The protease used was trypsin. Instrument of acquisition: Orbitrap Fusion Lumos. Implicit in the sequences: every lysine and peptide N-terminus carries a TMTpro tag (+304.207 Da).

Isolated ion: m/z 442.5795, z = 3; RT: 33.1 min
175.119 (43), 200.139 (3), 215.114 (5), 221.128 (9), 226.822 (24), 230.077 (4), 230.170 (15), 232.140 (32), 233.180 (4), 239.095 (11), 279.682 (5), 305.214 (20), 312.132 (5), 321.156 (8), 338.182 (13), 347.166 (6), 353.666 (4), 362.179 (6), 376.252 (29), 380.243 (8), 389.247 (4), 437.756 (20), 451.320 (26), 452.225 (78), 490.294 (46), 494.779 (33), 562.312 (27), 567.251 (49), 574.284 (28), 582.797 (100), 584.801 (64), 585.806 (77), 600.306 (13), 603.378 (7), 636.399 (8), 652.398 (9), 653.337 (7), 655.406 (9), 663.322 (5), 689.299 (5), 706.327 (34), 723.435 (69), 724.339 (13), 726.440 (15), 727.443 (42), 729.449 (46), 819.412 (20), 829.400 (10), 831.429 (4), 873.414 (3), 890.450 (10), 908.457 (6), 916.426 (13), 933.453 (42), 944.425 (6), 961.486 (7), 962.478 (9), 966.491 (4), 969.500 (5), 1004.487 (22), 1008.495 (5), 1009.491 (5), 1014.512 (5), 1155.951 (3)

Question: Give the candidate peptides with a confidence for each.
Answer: {"ANLRDNYR": "99%"}

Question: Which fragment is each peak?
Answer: y3 at 452.225, y4 at 567.251, b2 at 490.294, y1 at 175.119, y7-NH3 at 933.453, y5-NH3 at 706.327, b6²⁺ at 494.779, b1 at 376.252, intact tag at 305.214, y6-NH3 at 819.412, b5²⁺ at 437.756, y2 at 338.182, y2-NH3 at 321.156, b4²⁺ at 380.243, b3 at 603.378, y5²⁺ at 362.179, y5-NH3²⁺ at 353.666

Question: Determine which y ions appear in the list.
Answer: y1, y2, y3, y4 and y5.

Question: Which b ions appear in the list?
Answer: b1, b2, b3, b4, b5 and b6.